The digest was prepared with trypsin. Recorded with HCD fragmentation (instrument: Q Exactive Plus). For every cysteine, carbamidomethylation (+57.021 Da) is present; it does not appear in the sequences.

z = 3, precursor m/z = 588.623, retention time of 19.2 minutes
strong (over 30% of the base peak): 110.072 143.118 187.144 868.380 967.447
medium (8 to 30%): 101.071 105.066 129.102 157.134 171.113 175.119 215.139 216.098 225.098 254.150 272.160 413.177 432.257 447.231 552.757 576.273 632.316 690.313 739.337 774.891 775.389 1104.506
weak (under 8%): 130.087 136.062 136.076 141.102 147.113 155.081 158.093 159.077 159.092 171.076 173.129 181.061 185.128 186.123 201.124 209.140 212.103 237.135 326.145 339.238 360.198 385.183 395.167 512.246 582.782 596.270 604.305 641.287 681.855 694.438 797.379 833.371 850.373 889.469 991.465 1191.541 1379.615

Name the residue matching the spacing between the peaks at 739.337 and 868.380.
A residue mass of 129.043, that of glutamate (E), matches the observed gap of 129.043.

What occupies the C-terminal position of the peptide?
Arginine [R].

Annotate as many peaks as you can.
175.12 = y1 +R, 360.20 = y3 +AN, 447.23 = y4 +S, 576.27 = y5 +E, 739.34 = y6 +Y, 868.38 = y7 +E, 967.45 = y8 +V, 1104.51 = y9 +H, 552.76 = y9²⁺, 1191.54 = y10 +S, 596.27 = y10²⁺, 1379.62 = y12 +ST, 690.31 = y12²⁺, 797.38 = y14²⁺ +TI, 171.11 = b2 +GI, 272.16 = b3 +T, 158.09 = y1-NH3, 850.37 = y7-H2O, 254.15 = b3-H2O, 143.12 = a2, 159.08 = int SA, 173.13 = int IS-CO, 187.14 = int IT-CO, 201.12 = int IS, 209.14 = int HV-CO, 215.14 = int IT, 225.10 = int SH, 237.14 = int HV, 326.15 = int TSH, 413.18 = int STSH, 110.07 = H immonium, 136.08 = Y immonium

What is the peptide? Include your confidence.
GITISTSHVEYESANR
Certainty: 0.99
Alternatives: none